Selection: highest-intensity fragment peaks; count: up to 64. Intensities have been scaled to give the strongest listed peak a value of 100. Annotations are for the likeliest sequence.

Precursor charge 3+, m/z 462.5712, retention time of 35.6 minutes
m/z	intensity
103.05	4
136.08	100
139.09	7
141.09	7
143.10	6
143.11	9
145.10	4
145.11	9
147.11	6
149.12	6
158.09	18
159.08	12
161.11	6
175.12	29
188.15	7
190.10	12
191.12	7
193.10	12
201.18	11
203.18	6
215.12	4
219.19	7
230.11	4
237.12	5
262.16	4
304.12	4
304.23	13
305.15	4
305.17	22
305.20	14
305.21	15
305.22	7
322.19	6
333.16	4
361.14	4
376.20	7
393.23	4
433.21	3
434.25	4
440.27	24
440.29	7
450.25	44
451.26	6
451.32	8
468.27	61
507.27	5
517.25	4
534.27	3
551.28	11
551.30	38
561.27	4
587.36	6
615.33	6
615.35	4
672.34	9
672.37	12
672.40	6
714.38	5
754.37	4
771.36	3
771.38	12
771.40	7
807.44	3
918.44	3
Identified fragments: {"imm. Y": 136.08, "y1-NH3": 158.09, "int TG": 159.08, "y1": 175.12, "y2-NH3": 305.17, "y2": 322.19, "y3-NH3": 376.20, "y4-NH3": 433.21, "a1": 440.27, "y4": 450.25, "b1": 468.27, "y5-NH3": 534.27, "y5": 551.30, "a2": 587.36, "b2": 615.35, "b3": 672.37, "y7": 771.38, "y8": 918.44}
Peptide candidates: {"(+304.21)-YFGYTGAFR": "99%"}
Modifications: an iTRAQ 8-plex tag on the N-terminus | Calculated mass: 1384.7082 Da | Precursor error: -11.9 ppm | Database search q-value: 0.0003 | From protein: Lactotransferrin (LTF, A0ABI7ZHK1) | Protein positions: 542-550 | Order not shown by the fragments: G6-A7

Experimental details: Sample species: Felis catus. Experimental condition: time: 7 days post-infection. Protein digestion was performed with trypsin. Instrument of acquisition: TripleTOF 5600.